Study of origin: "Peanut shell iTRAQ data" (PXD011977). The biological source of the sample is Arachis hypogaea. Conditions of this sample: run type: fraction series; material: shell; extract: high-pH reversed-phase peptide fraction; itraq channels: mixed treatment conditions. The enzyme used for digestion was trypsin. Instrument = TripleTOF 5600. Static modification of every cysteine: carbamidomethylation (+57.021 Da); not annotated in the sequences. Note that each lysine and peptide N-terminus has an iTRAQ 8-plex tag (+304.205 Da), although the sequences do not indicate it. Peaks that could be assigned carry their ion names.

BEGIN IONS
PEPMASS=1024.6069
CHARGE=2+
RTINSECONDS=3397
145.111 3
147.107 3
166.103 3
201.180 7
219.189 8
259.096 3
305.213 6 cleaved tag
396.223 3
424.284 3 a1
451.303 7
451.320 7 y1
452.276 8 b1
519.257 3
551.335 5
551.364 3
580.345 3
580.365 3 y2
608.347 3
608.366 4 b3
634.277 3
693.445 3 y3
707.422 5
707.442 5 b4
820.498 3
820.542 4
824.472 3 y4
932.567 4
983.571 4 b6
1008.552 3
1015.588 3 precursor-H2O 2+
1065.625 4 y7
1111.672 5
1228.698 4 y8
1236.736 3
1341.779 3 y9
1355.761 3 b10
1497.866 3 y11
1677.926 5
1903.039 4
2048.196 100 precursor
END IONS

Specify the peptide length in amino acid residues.
13 residues.

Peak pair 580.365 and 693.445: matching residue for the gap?
Observed 113.080, residue mass 113.084, matched to leucine or isoleucine (L/I).

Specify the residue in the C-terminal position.
The residue is lysine (K).

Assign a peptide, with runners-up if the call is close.
FVGVLYAGLMIEK (prob. 0.99)

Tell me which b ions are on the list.
b1, b3, b4, b6 and b10.

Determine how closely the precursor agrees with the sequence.
We calculate m/z 1024.6073, so the error is -0.4 ppm.